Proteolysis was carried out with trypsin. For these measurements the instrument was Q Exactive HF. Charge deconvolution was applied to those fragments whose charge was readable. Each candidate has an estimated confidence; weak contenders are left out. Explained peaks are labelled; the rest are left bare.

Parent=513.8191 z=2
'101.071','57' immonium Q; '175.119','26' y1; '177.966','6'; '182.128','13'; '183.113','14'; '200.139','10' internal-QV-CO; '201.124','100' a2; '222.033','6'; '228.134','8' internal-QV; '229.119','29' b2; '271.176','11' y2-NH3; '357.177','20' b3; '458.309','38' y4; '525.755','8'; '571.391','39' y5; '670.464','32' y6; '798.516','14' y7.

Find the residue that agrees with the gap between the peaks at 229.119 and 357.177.
The residue mass of glutamine (Q) is 128.059, which matches the gap of 128.058.

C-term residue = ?
Arginine, i.e. R.

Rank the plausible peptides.
DLQVIGLLR
P(correct): 99%

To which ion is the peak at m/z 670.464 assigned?
Ion y6 is the peak at m/z 670.464: the last 6 residues (VIGLLR), charge 1+.